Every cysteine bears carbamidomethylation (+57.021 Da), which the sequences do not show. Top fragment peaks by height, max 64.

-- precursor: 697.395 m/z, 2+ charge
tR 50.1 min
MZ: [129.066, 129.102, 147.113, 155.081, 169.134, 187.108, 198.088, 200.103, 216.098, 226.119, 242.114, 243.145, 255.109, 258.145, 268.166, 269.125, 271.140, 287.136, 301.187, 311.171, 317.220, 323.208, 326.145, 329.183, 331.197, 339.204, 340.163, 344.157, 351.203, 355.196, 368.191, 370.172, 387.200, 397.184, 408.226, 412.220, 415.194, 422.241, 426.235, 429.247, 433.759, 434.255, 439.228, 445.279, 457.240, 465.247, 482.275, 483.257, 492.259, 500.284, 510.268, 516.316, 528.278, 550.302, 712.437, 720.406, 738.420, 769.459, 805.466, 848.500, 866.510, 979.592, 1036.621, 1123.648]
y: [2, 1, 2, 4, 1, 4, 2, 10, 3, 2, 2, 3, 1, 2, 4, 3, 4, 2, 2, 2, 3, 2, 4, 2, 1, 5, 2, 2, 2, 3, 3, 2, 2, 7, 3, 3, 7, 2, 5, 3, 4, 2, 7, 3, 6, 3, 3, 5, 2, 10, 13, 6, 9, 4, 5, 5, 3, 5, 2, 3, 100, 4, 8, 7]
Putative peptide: AGAASGLPGPVAQGLK
ID confidence: 99%
Alternative assignments: none found
Formula: C61H104N18O19
Theoretical neutral mass: 1392.7725 Da
Explained intensity: 73%
Bonds covered: 12 of 15
Protein's organism: Homo sapiens
Observed mass: 1392.775 Da
Fragment assignments:
- y1 +K, 147.113
- y3 +GL, 317.220
- y4 +Q, 445.279
- y5 +A, 516.316
- y7 +PV, 712.437
- y8 +G, 769.459
- y9 +P, 866.510
- y9++, 433.759
- y10 +L, 979.592
- y11 +G, 1036.621
- y12 +S, 1123.648
- b2 +AG, 129.066
- b3 +A, 200.103
- b4 +A, 271.140
- b6 +SG, 415.194
- b7 +L, 528.278
- y1-H2O, 129.102
- b5-H2O, 340.163
- b6-H2O, 397.184
- b7-H2O, 510.268
- a4, 243.145
- a6, 387.200
- a7, 500.284
- PG internal, 155.081
- ASG-H2O internal, 198.088
- ASG internal, 216.098
- SGL internal, 258.145
- GLP internal, 268.166
- GAAS internal, 287.136
- ASGL internal, 329.183
- PGPV internal, 351.203
- SGLP internal, 355.196
- PGPVA internal, 422.241
- PGPVAQ internal, 550.302

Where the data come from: Origin (species): Homo sapiens. Fragmentation was carried out by HCD.